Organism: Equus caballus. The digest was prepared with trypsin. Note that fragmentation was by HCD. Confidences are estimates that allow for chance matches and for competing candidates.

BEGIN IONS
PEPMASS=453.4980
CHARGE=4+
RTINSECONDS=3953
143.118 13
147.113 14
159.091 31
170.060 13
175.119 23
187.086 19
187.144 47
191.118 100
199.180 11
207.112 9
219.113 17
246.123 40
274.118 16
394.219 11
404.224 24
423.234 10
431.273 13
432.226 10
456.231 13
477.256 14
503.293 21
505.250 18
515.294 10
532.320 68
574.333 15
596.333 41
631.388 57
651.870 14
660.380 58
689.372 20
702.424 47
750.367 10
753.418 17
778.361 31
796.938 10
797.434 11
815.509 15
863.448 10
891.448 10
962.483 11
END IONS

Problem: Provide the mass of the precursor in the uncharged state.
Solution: Subtract 1.00728 from the m/z and multiply the result by 4: 1809.963 Da.

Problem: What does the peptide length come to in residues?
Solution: It has 15 residues.

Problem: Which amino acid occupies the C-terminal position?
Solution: Lysine (K)

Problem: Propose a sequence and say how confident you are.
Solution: AFSWGRYQLAVTQRK
Est. probability: 99%

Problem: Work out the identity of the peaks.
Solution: 147.113: y1 | 159.091: W immonium | 191.118: a2 | 219.113: b2 | 246.123: internal-SW-CO | 274.118: internal-SW | 431.273: y3 | 505.250: internal-GRYQ | 515.294: y4-NH3 | 532.320: y4 | 631.388: y5 | 651.870: y11-NH3++ | 660.380: y11++ | 702.424: y6 | 753.418: y12++ | 796.938: y13++ | 797.434: y13++ 13C | 815.509: y7